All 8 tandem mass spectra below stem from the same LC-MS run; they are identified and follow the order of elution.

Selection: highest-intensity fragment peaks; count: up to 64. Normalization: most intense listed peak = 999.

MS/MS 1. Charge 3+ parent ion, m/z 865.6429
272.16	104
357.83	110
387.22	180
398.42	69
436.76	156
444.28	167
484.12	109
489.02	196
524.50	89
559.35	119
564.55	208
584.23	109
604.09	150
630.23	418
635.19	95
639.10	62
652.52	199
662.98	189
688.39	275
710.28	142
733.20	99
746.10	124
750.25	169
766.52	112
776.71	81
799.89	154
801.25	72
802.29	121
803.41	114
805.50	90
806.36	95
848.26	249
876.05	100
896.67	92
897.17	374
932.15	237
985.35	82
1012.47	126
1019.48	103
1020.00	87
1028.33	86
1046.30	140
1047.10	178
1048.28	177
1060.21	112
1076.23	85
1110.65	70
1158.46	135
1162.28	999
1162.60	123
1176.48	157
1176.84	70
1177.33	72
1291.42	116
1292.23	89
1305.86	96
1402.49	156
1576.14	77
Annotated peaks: 272.16: y(2), 387.22: y(3), 444.28: y(4), 688.39: y(6), 710.28: b(12)²⁺, 802.29: b(7), 897.17: b(15)²⁺ or y(15)²⁺, 932.15: y(8), 1019.48: y(17)²⁺, 1028.33: b(9)-H2O, 1046.30: b(9), 1076.23: b(18)²⁺, 1158.46: b(10)-NH3 or y(10)-H2O, 1162.28: b(20)²⁺, 1176.48: y(10), 1176.84: y(20)²⁺, 1291.42: y(11), 1292.23: y(11) M+1, 1402.49: y(12)-H2O or b(12)-NH3
Peptide call: NKADEDEEDEEDEDEDDEGDPR (confident, 99%)
Intensity explained: 43% | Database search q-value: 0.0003 | Order taken from the database: N1-K2, A3-E5, D6-E7, E8-D9, E13-D14, E15-D16, D17-E18, P21-R22

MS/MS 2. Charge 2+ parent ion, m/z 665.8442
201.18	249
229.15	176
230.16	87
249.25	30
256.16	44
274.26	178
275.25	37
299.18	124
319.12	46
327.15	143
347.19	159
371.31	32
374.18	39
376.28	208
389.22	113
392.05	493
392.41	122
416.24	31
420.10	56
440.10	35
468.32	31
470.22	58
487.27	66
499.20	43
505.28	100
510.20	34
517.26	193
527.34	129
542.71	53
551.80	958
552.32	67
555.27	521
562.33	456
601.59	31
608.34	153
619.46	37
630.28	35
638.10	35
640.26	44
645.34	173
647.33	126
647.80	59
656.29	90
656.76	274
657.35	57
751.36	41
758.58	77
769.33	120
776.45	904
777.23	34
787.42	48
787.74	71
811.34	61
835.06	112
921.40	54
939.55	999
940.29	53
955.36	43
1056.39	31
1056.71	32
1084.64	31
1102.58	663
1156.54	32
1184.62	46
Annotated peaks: 201.18: a(2), 229.15: b(2), 275.25: y(2), 374.18: b(3)-H2O, 376.28: y(3), 389.22: y(7)²⁺, 392.05: b(3), 470.22: y(8)²⁺, 487.27: y(4)-H2O, 505.28: y(4), 527.34: a(4), 551.80: y(9)²⁺, 555.27: b(4), 562.33: y(5), 608.34: y(10)²⁺, 645.34: y(6)-H2O, 656.76: prec-H2O²⁺, 751.36: b(6)-H2O, 769.33: b(6), 776.45: y(7), 939.55: y(8), 955.36: b(8), 1056.39: b(9), 1084.64: y(9)-H2O, 1102.58: y(9), 1184.62: b(10)
Peptide call: DIYYITGETKK (probable, 95%)
Intensity explained: 73% | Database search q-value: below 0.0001 | Order taken from the database: I5-T6

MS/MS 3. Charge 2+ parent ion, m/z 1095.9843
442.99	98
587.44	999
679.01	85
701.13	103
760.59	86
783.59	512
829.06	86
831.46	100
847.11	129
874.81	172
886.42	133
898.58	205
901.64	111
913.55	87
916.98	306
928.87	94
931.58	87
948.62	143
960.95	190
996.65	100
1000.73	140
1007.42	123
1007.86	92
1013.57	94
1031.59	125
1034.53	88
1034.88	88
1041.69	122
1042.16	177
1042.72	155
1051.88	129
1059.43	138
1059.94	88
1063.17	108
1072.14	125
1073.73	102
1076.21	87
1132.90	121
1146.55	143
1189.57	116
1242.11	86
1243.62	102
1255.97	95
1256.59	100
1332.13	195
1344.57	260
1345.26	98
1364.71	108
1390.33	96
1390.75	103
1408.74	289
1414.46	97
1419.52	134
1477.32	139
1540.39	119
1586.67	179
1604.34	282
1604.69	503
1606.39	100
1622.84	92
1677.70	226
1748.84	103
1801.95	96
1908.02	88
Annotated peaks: 587.44: y(5), 783.59: y(7), 898.58: y(8), 948.62: b(11), 960.95: y(18)²⁺, 1243.62: y(11), 1344.57: y(12), 1408.74: b(15), 1586.67: b(17)-H2O, 1604.69: b(17), 1677.70: y(15), 1748.84: y(16)
Peptide call: AAAGGDAAM[Oxidation]DTDETDPVPEITK (probable, 90%)
Intensity explained: 38% | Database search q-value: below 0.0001 | Order taken from the database: A1-G4, G5-D6, A8-D10, D12-T14, P16-V17, P18-K22

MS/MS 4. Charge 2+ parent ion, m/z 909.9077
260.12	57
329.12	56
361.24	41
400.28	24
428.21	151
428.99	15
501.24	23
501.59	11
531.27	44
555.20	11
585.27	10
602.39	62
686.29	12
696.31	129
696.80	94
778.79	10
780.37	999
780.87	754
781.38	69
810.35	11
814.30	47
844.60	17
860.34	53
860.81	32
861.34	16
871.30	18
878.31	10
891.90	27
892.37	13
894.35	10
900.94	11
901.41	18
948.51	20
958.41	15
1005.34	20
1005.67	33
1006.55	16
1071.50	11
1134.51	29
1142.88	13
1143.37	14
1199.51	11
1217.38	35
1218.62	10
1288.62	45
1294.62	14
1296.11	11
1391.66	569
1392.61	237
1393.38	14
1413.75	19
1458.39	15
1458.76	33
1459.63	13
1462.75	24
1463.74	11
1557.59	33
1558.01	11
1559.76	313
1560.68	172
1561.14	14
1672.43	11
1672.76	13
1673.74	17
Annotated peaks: 260.12: b(2), 329.12: a(3), 361.24: y(3), 400.28: a(4), 428.21: b(4), 531.27: y(5), 602.39: y(6), 696.31: y(13)²⁺, 780.37: y(15)²⁺, 814.30: b(7), 860.34: y(16)²⁺, 958.41: b(9), 1005.67: y(10), 1006.55: y(10) M+1, 1134.51: y(11), 1217.38: b(11), 1288.62: b(12), 1391.66: y(13), 1392.61: y(13) M+1, 1458.76: b(14), 1459.63: b(14) M+1, 1462.75: y(14), 1463.74: y(14) M+1, 1557.59: b(15), 1559.76: y(15), 1560.68: y(15) M+1, 1672.76: b(16)
Peptide call: VC[Carbamidomethyl]PAPC[Carbamidomethyl]EGSC[Carbamidomethyl]VAGLVDK (confident, 99%)
Intensity explained: 70% | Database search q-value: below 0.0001 | Order taken from the database: P5-C6, G8-S9, C10-V11, G13-L14

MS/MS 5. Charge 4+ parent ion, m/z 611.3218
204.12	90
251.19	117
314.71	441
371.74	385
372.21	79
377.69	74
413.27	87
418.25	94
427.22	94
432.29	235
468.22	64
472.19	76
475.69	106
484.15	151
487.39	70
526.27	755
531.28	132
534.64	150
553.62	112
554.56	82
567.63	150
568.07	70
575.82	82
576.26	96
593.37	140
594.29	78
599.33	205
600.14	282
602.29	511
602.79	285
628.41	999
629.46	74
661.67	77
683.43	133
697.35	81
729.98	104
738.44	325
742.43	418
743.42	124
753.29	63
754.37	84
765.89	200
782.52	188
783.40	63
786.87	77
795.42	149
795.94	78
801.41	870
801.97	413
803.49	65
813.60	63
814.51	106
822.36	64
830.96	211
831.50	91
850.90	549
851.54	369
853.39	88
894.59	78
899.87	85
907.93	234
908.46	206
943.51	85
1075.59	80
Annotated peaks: 204.12: y(2), 314.71: y(6)²⁺, 371.74: y(7)²⁺, 427.22: b(8)²⁺, 432.29: y(4), 468.22: b(13)³⁺, 531.28: y(5), 576.26: b(11)²⁺, 628.41: y(6), 629.46: y(6) M+1, 683.43: b(6), 738.44: y(14)²⁺, 742.43: y(7), 743.42: y(7) M+1, 765.89: b(14)²⁺, 782.52: b(7), 783.40: b(7) M+1, 795.42: y(15)²⁺, 801.41: b(15)²⁺, 830.96: y(16)²⁺, 850.90: b(16)²⁺, 853.39: b(8), 894.59: y(9)-H2O, 907.93: b(17)²⁺
Peptide call: TLHMSLVANPSHLEAVNPVVEGK (confident, 99%)
Intensity explained: 51% | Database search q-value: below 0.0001 | Order taken from the database: T1-L6, P10-S11, H12-L13, V20-E21, G22-K23

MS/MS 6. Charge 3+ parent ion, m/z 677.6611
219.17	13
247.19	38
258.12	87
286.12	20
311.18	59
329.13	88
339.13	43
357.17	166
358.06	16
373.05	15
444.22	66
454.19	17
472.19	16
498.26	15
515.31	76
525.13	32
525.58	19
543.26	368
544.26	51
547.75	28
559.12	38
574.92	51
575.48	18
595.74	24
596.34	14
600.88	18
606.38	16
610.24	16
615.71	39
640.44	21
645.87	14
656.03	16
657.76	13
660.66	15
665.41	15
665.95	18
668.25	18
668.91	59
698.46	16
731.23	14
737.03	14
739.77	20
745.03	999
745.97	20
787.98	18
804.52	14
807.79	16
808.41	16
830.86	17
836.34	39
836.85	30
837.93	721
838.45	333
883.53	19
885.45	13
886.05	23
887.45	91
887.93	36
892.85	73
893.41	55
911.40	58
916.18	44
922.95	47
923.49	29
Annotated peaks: 258.12: b(3), 329.13: a(4), 339.13: b(4)-H2O, 357.17: b(4), 358.06: b(4) M+1, 543.26: b(5), 544.26: b(5) M+1, 640.44: b(6), 739.77: b(14)²⁺, 745.03: y(14)²⁺, 837.93: y(15)²⁺, 887.45: y(16)²⁺, 922.95: y(17)²⁺
Peptide call: ADAVWPGWGHASENPALPR (confident, 99%)
Intensity explained: 61% | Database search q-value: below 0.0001 | Order taken from the database: A1-D2, G7-N14, P15-R19

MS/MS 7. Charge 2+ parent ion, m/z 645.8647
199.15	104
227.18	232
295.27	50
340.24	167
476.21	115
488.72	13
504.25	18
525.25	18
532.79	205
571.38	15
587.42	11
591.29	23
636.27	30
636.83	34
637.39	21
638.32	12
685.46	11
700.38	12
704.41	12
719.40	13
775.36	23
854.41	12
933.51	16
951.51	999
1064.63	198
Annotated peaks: 199.15: a(2), 227.18: b(2), 340.24: b(3), 476.21: y(9)²⁺, 525.25: y(5), 532.79: y(10)²⁺, 636.83: prec-H2O²⁺, 951.51: y(9), 1064.63: y(10)
Peptide call: LIIPSELGYGTK (probable, 90%)
Intensity explained: 88% | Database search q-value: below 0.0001 | Order taken from the database: P4-L7, G8-K12

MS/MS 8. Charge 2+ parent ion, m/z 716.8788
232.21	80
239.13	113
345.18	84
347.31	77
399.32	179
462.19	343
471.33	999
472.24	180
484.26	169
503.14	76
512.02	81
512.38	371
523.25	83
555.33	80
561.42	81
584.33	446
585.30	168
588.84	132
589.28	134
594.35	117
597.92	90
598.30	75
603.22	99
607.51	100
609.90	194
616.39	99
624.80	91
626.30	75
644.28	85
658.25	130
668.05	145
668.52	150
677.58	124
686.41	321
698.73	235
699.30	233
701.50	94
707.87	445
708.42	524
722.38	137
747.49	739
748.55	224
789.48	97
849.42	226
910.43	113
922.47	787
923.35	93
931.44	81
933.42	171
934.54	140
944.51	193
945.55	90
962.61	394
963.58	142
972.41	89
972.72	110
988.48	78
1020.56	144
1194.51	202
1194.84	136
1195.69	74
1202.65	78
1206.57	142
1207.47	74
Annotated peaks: 232.21: y(2), 471.33: y(5), 472.24: y(5) M+1, 584.33: y(6), 585.30: y(6) M+1, 686.41: b(6), 707.87: prec-H2O²⁺, 747.49: y(7), 748.55: y(7) M+1, 849.42: b(7), 933.42: y(8), 944.51: b(8)-H2O, 945.55: b(8)-H2O M+1, 962.61: b(8), 963.58: b(8) M+1, 1020.56: y(9), 1206.57: y(11), 1207.47: y(11) M+1
Peptide call: LIDASWYLPAAGR (confident, 99%)
Intensity explained: 43% | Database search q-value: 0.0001 | Order taken from the database: D3-A4, P9-A11, G12-R13

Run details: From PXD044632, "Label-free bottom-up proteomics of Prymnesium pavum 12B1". Sample: Prymnesium parvum. Experimental condition: strain: 12B1; material: lyophilized cell pellet; extract: tryptic peptides (urea/SDS lysate). The protease here was trypsin. The peptide ions were fragmented by CID; the mass spectrometer was Orbitrap Fusion. Expect fragment mass errors of up to 0.5 m/z.